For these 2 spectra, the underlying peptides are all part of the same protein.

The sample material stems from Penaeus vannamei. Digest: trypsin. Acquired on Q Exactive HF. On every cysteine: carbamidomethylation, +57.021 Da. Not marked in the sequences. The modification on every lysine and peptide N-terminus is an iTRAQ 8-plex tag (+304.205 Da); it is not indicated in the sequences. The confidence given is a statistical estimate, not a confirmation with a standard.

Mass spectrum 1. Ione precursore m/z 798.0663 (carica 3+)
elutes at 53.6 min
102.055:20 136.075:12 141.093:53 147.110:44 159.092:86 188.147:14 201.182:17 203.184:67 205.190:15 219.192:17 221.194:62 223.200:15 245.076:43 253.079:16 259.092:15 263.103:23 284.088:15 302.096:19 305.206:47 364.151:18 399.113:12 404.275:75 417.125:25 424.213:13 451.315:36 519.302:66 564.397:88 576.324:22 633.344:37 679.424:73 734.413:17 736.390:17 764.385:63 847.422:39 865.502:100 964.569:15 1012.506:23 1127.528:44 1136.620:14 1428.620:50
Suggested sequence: VDGGMTFDEGDVWDKL
Confidence: almost certain, 99%
Competing matches: nothing close
Marked peaks:
102.055:20[E immonium] 136.075:12[unassigned] 141.093:53[unassigned] 147.110:44[unassigned] 159.092:86[W immonium] 188.147:14[unassigned] 201.182:17[unassigned] 203.184:67[unassigned] 205.190:15[unassigned] 219.192:17[unassigned] 221.194:62[unassigned] 223.200:15[unassigned] 245.076:43[int(DE)] 253.079:16[unassigned] 259.092:15[unassigned] 263.103:23[int(FD)] 284.088:15[int(DEG-H2O)] 302.096:19[int(DEG)] 305.206:47[unassigned] 364.151:18[unassigned] 399.113:12[unassigned] 404.275:75[b1] 417.125:25[unassigned] 424.213:13[unassigned] 451.315:36[unassigned] 519.302:66[b2] 564.397:88[y2] 576.324:22[b3] 633.344:37[b4] 679.424:73[y3] 734.413:17[int(WDK)] 736.390:17[a5] 764.385:63[b5] 847.422:39[b6-H2O] 865.502:100[y4] 964.569:15[y5] 1012.506:23[b7] 1127.528:44[b8] 1136.620:14[y7] 1428.620:50[b11]

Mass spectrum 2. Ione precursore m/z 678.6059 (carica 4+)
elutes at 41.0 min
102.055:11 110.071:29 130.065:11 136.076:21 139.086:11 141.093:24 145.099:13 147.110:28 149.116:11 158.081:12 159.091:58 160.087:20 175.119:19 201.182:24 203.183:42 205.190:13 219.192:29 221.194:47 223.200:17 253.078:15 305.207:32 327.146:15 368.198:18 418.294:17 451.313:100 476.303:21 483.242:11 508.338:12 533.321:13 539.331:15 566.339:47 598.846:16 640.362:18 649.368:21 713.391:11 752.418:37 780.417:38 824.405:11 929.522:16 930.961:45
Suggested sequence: KVDGGMTFDEGDVWDK
Confidence: almost certain, 99%
Competing matches: nothing close
Marked peaks:
102.055:11[E immonium] 110.071:29[unassigned] 130.065:11[unassigned] 136.076:21[unassigned] 139.086:11[unassigned] 141.093:24[unassigned] 145.099:13[unassigned] 147.110:28[unassigned] 149.116:11[unassigned] 158.081:12[unassigned] 159.091:58[W immonium] 160.087:20[unassigned] 175.119:19[unassigned] 201.182:24[unassigned] 203.183:42[unassigned] 205.190:13[unassigned] 219.192:29[unassigned] 221.194:47[unassigned] 223.200:17[unassigned] 253.078:15[unassigned] 305.207:32[unassigned] 327.146:15[unassigned] 368.198:18[y3-NH3^2+] 418.294:17[unassigned] 451.313:100[y1] 476.303:21[b3^2+] 483.242:11[unassigned] 508.338:12[unassigned] 533.321:13[b5^2+] 539.331:15[unassigned] 566.339:47[y2] 598.846:16[b6^2+] 640.362:18[b7-H2O^2+] 649.368:21[b7^2+] 713.391:11[unassigned] 752.418:37[y3] 780.417:38[b9^2+] 824.405:11[unassigned] 929.522:16[unassigned] 930.961:45[b12^2+]

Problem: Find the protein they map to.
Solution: Peptidase M60 domain-containing protein (C7M84_018882, A0A423SG64).

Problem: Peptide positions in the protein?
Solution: KVDGGMTFDEGDVWDK (618-633), VDGGMTFDEGDVWDKL (619-634).

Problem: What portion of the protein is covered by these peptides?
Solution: They cover 2% of the protein, 17 of its 733 residues.